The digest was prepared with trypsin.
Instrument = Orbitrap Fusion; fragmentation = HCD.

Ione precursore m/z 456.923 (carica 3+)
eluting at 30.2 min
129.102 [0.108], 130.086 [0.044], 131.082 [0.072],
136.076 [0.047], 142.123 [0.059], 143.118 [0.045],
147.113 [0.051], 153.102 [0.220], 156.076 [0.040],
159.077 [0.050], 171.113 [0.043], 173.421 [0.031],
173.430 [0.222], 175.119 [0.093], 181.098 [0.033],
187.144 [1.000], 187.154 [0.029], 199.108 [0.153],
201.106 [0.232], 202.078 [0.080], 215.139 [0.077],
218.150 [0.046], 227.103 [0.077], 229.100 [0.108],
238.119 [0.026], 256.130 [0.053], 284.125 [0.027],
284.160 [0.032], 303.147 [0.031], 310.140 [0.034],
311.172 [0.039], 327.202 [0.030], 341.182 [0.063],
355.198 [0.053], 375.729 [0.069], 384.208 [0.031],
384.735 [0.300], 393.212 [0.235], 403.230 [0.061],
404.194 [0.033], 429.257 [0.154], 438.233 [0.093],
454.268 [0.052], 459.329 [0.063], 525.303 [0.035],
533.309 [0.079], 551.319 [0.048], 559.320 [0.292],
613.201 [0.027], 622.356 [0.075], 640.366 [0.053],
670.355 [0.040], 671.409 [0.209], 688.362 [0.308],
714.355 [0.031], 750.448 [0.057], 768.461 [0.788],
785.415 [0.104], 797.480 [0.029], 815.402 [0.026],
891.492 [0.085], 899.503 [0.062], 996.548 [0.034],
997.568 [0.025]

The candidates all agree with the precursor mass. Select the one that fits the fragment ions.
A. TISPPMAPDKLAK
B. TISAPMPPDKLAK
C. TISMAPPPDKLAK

Best fit: B
In terms of matched b and y ions, the counts are 5 for A, 9 for B and 7 for C.

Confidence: 99%
Peak annotations: a2 at 187.144; y7 at 768.461; y7++ at 384.735; int PM-CO at 201.106; y6 at 671.409; int PM at 229.100; y1-H2O at 129.102; int PPDK at 438.233; b2 at 215.139; int PPDKLA at 622.356; int SA-CO at 131.082; y7-H2O++ at 375.729; int PDK at 341.182; y4 at 459.329; y8 at 899.503; y7-H2O at 750.448; b4-H2O at 355.198; int SAP at 256.130; int PDKL at 454.268; y1 at 147.113; int SA at 159.077; int PPDKL at 551.319; y2 at 218.150; y1-NH3 at 130.086; int PDKLA at 525.303; int PPD at 310.140; y9 at 996.548; b3-H2O at 284.160; y6-H2O++ at 327.202; int SAP-H2O at 238.119